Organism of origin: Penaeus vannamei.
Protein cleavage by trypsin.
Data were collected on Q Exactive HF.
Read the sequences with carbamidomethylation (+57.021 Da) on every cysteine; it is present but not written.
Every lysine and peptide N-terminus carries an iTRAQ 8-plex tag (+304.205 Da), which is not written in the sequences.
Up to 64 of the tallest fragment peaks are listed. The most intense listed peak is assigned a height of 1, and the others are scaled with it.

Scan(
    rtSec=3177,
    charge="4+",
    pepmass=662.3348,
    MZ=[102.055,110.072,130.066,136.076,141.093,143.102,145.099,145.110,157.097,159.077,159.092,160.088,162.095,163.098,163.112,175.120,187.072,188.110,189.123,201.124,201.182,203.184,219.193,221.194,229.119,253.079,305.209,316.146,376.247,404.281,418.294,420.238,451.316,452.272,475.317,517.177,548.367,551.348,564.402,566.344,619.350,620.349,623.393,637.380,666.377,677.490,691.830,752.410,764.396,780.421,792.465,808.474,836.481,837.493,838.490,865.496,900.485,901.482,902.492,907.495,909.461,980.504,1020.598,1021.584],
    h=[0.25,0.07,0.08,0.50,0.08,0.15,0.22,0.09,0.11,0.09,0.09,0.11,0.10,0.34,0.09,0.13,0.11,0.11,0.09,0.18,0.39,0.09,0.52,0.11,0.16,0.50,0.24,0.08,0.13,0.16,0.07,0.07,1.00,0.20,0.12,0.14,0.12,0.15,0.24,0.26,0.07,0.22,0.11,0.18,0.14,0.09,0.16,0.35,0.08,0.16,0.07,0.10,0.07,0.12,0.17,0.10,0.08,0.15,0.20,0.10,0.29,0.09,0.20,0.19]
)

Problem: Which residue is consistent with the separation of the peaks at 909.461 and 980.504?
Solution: The gap is 71.043, which matches alanine (A), residue mass 71.037.

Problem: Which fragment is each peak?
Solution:
102.055 → imm(E)
136.076 → imm(Y)
451.316 → y(1)+
551.348 → b(2)+
566.344 → y(2)+
620.349 → y(3)-NH3+
637.380 → y(3)+
666.377 → b(3)+
752.410 → y(4)+
780.421 → b(5)+
865.496 → y(5)+
909.461 → b(6)+
980.504 → b(7)+

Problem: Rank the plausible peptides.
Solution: FVDGGEAGTFDYAFIDADK
Confidence: 0.99
Also possible: n/a

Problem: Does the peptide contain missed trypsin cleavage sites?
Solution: None were missed.

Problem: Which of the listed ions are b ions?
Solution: b2, b3, b5, b6 and b7.

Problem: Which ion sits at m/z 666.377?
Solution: The ion b(3)+ gives the peak at m/z 666.377; it corresponds to the first 3 residues (FVD), charge 1+.

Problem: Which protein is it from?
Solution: O-methyltransferase (C7M84_012005, A0A423T048), residues 183 to 201; the same sequence is also encoded elsewhere (other genes: 2).